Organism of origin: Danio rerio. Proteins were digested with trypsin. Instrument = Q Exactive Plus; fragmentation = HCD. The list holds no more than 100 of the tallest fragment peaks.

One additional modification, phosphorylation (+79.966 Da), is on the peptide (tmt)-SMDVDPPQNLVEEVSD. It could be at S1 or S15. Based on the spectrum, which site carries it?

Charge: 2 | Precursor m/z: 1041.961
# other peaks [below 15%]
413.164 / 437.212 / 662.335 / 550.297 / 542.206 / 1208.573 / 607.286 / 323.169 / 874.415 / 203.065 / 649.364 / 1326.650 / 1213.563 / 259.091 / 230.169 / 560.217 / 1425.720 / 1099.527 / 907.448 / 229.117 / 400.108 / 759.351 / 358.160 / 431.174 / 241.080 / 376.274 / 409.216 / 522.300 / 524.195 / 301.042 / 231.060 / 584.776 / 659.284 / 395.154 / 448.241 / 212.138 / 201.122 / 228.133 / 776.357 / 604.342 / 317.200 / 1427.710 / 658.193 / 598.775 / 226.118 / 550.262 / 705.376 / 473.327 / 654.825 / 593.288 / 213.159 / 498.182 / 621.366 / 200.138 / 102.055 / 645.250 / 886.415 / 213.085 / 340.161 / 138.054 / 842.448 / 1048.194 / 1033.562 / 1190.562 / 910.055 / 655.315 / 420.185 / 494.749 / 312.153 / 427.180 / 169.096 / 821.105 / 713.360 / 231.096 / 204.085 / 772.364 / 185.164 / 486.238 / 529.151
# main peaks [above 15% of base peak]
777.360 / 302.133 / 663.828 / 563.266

With the modification on S15 there is a fit to b3 at 563.266, b4 at 662.335 and b5 at 777.360; with it on S1 there is not. S15 bears the modification, and the peptide is (tmt)-SMDVDPPQNLVEEVS(ph)D.

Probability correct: 0.99
Peak labels: 301.042 y2; 400.108 y3; 529.151 y4; 658.193 y5; 317.200 b1; 448.241 b2; 563.266 b3; 662.335 b4; 777.360 b5; 874.415 b6; 1099.527 b8; 1213.563 b9; 1326.650 b10; 1425.720 b11; 203.065 y2-H3PO4; 302.133 y3-H3PO4; 431.174 y4-H3PO4; 560.217 y5-H3PO4; 659.284 y6-H3PO4; 772.364 y7-H3PO4; 886.415 y8-H3PO4; 1208.573 y11-H3PO4; 759.351 b5-H2O; 185.164 LV-CO internal; 200.138 NL-CO internal; 201.122 VE-CO internal; 213.085 DP internal; 213.159 LV internal; 226.118 PQ internal; 228.133 NL internal; 229.117 VE internal; 231.096 EE-CO internal; 241.080 EE-H2O internal; 259.091 EE internal; 312.153 VDP internal; 323.169 PPQ internal; 340.161 PQN internal; 358.160 VEE internal; 427.180 DVDP internal; 437.212 PPQN internal; 550.297 PPQNL internal; 649.364 PPQNLV internal; 102.055 E immonium; 230.169 cleaved tag